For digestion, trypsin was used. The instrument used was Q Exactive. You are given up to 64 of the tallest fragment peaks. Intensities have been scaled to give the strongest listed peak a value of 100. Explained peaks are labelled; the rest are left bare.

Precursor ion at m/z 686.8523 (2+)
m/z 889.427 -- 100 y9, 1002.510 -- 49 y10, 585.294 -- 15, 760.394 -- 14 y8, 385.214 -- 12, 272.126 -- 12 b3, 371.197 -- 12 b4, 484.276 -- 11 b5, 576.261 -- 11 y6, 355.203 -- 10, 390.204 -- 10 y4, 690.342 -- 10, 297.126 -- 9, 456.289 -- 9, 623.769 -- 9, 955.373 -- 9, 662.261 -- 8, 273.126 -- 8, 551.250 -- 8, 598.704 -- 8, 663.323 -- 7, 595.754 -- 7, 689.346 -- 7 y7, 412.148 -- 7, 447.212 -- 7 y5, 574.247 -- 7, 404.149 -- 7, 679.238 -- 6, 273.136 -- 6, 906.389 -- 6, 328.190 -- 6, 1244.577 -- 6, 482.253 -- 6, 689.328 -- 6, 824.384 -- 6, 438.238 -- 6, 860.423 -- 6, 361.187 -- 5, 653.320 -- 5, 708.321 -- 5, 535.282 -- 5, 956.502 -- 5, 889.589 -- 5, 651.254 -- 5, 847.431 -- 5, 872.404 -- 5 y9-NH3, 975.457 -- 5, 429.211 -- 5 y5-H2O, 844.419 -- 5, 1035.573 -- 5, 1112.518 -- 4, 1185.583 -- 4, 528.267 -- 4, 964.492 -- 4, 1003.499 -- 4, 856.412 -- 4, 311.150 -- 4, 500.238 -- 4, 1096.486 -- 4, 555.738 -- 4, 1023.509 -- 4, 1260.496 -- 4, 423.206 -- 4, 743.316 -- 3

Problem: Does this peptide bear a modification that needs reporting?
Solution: The answer is no.

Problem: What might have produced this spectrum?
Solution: VGDVLEAIEGGADK
Probability correct: 0.99